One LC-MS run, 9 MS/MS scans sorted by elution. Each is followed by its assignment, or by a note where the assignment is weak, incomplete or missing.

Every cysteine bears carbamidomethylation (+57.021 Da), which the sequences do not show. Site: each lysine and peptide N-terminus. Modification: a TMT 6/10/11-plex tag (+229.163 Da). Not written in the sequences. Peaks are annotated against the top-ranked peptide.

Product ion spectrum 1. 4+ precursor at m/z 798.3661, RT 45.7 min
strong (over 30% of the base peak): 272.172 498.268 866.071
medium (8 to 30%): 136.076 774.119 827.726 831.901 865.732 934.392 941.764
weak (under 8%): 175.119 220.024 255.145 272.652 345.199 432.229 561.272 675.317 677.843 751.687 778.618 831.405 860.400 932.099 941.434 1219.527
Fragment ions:
498.268,y4
272.172,y2
136.076,immonium Y
934.392,b7
561.272,b3
345.199,b1
255.145,y2-NH3
175.119,y1
675.317,b4
432.229,b2
Match: DSENSGDSGYPSEKRS[+79.9663]DLDDPEPR - unlikely, 30% / DSENSGDSGYPS[+79.9663]EKRSDLDDPEPR - unlikely, 25% / DSENSGDS[+79.9663]GYPSEKRSDLDDPEPR - unlikely, 20% / DSENSGDSGY[+79.9663]PSEKRSDLDDPEPR - unlikely, 15%
Positional isomers that this scan does not fully resolve.

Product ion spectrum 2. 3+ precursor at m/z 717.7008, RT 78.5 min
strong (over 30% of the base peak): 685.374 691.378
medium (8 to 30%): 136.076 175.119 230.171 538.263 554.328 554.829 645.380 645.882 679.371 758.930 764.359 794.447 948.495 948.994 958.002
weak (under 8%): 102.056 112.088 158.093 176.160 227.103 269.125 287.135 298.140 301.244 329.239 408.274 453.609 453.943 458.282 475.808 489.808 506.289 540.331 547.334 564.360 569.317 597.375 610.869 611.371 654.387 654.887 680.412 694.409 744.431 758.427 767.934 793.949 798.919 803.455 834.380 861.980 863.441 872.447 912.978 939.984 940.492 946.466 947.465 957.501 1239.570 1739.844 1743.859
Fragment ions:
175.119,y1
645.882,b7-H3PO4^2 iso1
230.171,tag ion
554.829,b5^2 iso1
764.359,y6
554.328,b5^2
645.380,b7-H3PO4^2
538.263,y4
758.930,b9-H3PO4^2 iso1
136.076,immonium Y
329.239,b1
458.282,b2
758.427,b9-H3PO4^2
611.371,b6^2 iso1
301.244,a1
112.088,immonium R-NH3
610.869,b6^2
408.274,b3^2
489.808,b4^2
793.949,b10-H3PO4^2
102.056,immonium E
298.140,int. PEA
287.135,y2-NH3
947.465,y8-H3PO4 iso1
946.466,y8-H3PO4
158.093,y1-NH3
227.103,int. PE
Match: VEKYEIS[+79.9663]PEAYER - confident, 99%
Precursor error: +4.8 ppm
Cleavages seen: 9 of 12

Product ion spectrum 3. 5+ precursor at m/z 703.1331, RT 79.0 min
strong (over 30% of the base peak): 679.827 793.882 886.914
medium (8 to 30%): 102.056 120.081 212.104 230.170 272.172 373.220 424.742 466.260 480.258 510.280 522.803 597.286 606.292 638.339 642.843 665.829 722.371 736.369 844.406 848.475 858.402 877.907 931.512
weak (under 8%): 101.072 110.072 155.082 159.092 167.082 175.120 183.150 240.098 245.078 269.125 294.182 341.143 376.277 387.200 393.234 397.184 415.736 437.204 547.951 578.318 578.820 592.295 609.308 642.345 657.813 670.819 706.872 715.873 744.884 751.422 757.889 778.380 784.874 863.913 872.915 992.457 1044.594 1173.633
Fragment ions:
793.882,b11^2
679.827,b9^2
886.914,b13^2
848.475,y7
858.402,b12^2
736.369,b10^2
102.056,immonium E
272.172,y2
120.081,immonium F
606.292,b8^2
510.280,y4
424.742,y7^2
638.339,y5
466.260,y8-H3PO4^2
212.104,int. PN
373.220,y3
931.512,y8-H3PO4
877.907,b13-H2O^2
597.286,b8-H2O^2
480.258,int. LQHT
230.170,tag ion
522.803,y9-H3PO4^2
101.072,immonium Q
175.120,y1
245.078,int. DE
609.308,b3
992.457,b15^2
670.819,b9-H2O^2
269.125,int. GPN
110.072,immonium H
155.082,int. GP
751.422,y6
393.234,b1
415.736,y7-H2O^2
1044.594,y9-H3PO4
784.874,b11-H2O^2
715.873,y12-H3PO4^2
1173.633,y10-H3PO4
Match: YSEERESTFLDEGPNEQEIT[+79.9663]PLQHTPR - confident, 99%
Precursor error: +4.2 ppm
Cleavages seen: 16 of 26

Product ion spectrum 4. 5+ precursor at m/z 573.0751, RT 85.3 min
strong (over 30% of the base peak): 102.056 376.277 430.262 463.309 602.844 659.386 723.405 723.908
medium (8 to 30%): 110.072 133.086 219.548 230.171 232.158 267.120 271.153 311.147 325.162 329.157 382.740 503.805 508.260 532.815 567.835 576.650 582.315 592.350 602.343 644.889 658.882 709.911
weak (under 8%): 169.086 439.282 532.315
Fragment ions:
463.309,y2
102.056,immonium E
723.908,b11-H3PO4^2 iso1
376.277,y1
659.386,b10-H3PO4^2 iso1
723.405,b11-H3PO4^2
658.882,b10-H3PO4^2
230.171,tag ion
567.835,b8^2
382.740,b4^2
110.072,immonium H
602.343,b9-H3PO4^2
503.805,b6^2
532.815,b7^2 iso1
592.350,y3
232.158,y2^2
532.315,b7^2
439.282,b5^2
Match: RQLHIEGAS[+79.9663]LELS[+79.9663]DDDTESK - likely, 75% / RQLHIEGAS[+79.9663]LELSDDDT[+79.9663]ESK - unlikely, 25%
Positional isomers that this scan does not fully resolve.

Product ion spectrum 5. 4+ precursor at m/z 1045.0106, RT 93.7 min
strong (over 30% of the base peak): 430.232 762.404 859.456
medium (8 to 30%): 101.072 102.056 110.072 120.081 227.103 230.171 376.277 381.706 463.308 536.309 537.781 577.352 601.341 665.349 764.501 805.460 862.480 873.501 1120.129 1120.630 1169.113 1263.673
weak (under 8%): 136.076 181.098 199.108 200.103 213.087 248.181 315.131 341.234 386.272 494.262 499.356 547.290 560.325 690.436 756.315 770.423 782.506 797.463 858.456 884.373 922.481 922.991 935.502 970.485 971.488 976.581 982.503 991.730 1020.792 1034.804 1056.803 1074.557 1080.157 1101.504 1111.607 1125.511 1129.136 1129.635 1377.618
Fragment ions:
859.456,y5
430.232,y5^2
762.404,y4
230.171,tag ion
376.277,y1
381.706,y4^2
862.480,b5-H3PO4
536.309,y2
227.103,int. PE
1169.113,b17-H3PO4^2
102.056,immonium E
537.781,b7-H3PO4^2
665.349,y3
101.072,immonium Q
1111.607,b16-H3PO4^2
971.488,b12^2
1074.557,b7-H3PO4
494.262,y6^2
770.423,int. PEKGE
499.356,b2
341.234,b4-H3PO4^2
386.272,b1
199.108,int. PE-CO
315.131,int. GGEA
200.103,int. AQ
213.087,int. PD
970.485,y6-NH3
Match: RLS[+79.9663]LT[+79.9663]PDPEKGEPPALDPESQGGEAQPPECK - probable, 90%
Precursor error: +0.9 ppm
Cleavages seen: 9 of 30

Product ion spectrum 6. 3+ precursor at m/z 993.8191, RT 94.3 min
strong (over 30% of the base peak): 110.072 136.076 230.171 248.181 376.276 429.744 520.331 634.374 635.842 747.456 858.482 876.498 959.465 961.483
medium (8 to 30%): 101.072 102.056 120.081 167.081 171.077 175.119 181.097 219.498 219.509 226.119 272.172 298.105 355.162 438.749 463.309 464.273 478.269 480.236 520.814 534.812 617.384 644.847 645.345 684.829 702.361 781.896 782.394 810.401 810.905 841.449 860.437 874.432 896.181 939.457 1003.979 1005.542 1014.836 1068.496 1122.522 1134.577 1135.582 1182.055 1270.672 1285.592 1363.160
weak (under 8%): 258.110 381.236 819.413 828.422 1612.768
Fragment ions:
230.171,tag ion
520.331,y3
634.374,y4
635.842,b9-H3PO4^2
858.482,b5-H3PO4
429.744,b5-H3PO4^2
136.076,immonium Y
376.276,y1
747.456,y5
876.498,y6
463.309,y2
101.072,immonium Q
1005.542,y7
1003.979,y16-NH3^2
684.829,b9^2
102.056,immonium E
438.749,y6^2
782.394,b11-H3PO4^2 iso1
810.401,b12-H3PO4^2
120.081,immonium F
1135.582,y8 iso1
874.432,b13-H3PO4^2
478.269,b6-H3PO4^2
1134.577,y8
1270.672,b9-H3PO4
534.812,b7-H3PO4^2
781.896,b11-H3PO4^2
258.110,int. QE
Match: RQQFS[+79.9663]PLSDYEGQEEELNGSK - confident, 99%
Precursor error: +9.7 ppm
Cleavages seen: 9 of 20

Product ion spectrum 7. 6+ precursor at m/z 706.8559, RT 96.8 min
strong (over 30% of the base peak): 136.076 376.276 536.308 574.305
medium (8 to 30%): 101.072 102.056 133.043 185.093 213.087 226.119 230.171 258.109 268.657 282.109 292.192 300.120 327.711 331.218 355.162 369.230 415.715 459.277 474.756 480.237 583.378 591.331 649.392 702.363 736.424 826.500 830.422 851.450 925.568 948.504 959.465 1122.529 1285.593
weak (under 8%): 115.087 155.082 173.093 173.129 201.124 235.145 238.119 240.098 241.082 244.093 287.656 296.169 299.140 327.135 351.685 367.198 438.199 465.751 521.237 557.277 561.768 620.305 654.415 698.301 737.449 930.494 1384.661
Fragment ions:
536.308,y2
136.076,immonium Y
376.276,y1
574.305,b3
230.171,tag ion
948.504,y6
213.087,int. DP
959.465,b6
300.120,int. PDS
702.363,b4
459.277,b2
474.756,y6^2
282.109,int. PDS-H2O
226.119,int. PQ
101.072,immonium Q
736.424,y4
102.056,immonium E
268.657,y2^2
1122.529,b7
830.422,b5
185.093,int. DP-CO
583.378,int. PQK
355.162,int. PGAE
331.218,b1
851.450,y5
133.043,immonium C(cam)
649.392,y3
826.500,int. PQKATA
258.109,int. QE
1285.593,b8
1384.661,b9
155.082,int. PG
173.129,int. VT-CO
201.124,int. VT
240.098,int. QE-H2O
299.140,int. YY-CO
327.135,int. YY
654.415,int. PQKA
465.751,y6-H2O^2
173.093,int. AT
244.093,int. QD
557.277,b3-NH3
930.494,y6-H2O
Match: TQDQQEYYVTT[+79.9663]PGAEVEDPQKATAVPDSLCK - possible, 60% / TQDQQEYYVTTPGAEVEDPQKAT[+79.9663]AVPDSLCK - unlikely, 25% / TQDQQEYYVT[+79.9663]TPGAEVEDPQKATAVPDSLCK - unlikely, 10%
Positional isomers that this scan does not fully resolve.

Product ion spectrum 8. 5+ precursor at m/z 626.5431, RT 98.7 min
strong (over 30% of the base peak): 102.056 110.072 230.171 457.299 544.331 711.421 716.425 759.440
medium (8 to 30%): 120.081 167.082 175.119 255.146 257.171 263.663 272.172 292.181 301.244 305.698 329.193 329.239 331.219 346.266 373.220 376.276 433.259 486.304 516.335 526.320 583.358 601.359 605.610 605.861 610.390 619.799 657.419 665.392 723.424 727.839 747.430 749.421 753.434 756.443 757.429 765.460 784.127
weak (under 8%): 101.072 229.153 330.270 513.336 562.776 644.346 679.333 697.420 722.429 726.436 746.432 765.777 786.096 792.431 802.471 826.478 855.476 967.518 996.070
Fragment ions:
544.331,b3
230.171,tag ion
711.421,y11-H3PO4^2
457.299,b2
102.056,immonium E
526.320,b3-H2O
272.172,y2
657.419,b4
373.220,y3
756.443,b10-H3PO4^2
486.304,y4
329.239,b1
765.460,y7-H3PO4
583.358,y5
175.119,y1
292.181,y5^2
665.392,b8^2
255.146,y2-NH3
516.335,a3
301.244,a1
101.072,immonium Q
967.518,y9-H3PO4
Match: VQSLEGEKLS[+79.9663]PKSDIS[+79.9663]PLTPR - confident, 98%
Precursor error: +8.0 ppm
Cleavages seen: 10 of 20

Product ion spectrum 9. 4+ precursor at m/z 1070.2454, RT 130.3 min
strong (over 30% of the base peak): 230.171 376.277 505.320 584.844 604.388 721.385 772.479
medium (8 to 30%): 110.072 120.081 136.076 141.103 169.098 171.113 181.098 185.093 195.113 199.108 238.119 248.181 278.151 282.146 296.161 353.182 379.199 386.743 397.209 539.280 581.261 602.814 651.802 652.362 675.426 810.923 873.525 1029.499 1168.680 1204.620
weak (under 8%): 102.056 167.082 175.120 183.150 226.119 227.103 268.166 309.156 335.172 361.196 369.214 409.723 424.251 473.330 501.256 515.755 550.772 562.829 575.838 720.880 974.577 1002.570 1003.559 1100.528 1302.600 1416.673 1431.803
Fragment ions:
584.844,y9^2
772.479,y5
721.385,b5-H3PO4
230.171,tag ion
505.320,y2
376.277,y1
604.388,y3
136.076,immonium Y
169.098,int. PA
1168.680,y9
386.743,y5^2
539.280,b3
397.209,int. PPTT
181.098,int. PT-H2O
651.802,b10^2
675.426,y4
141.103,int. PA-CO
110.072,immonium H
1204.620,b10-H3PO4
652.362,b4
199.108,int. PT
602.814,b10-H3PO4^2
278.151,int. PPT-H2O
296.161,int. PPT
195.113,int. PP
873.525,y6
171.113,int. AV
1029.499,b7
268.166,int. PAV
974.577,y7
409.723,b6-H3PO4^2
102.056,immonium E
369.214,int. PLAS
1100.528,b8
361.196,b5-H3PO4^2
550.772,b8^2
1302.600,b10
424.251,b2
575.838,y9-H2O^2
Match: GHDLS[+79.9663]PLASDILTNTS[+79.9663]GSM[+15.9949]DEGDDYLPPTTPAVEK - unlikely, 25% / GHDLS[+79.9663]PLASDILT[+79.9663]NTSGSM[+15.9949]DEGDDYLPPTTPAVEK - unlikely, 20% / GHDLS[+79.9663]PLASDILTNTSGS[+79.9663]M[+15.9949]DEGDDYLPPTTPAVEK - unlikely, 20% / GHDLS[+79.9663]PLASDILTNT[+79.9663]SGSM[+15.9949]DEGDDYLPPTTPAVEK - unlikely, 15%
Positional isomers that this scan does not fully resolve.

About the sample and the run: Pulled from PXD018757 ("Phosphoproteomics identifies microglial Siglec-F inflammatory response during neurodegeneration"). Sample: Mus musculus. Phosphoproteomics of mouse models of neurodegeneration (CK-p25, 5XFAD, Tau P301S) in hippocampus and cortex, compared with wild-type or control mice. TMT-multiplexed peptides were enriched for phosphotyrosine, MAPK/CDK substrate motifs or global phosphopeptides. Sample details: method: TMT labelled, phosphopeptide enrichment, LC-MS/MS. The protein sample was treated with trypsin for digestion. Acquired with HCD fragmentation.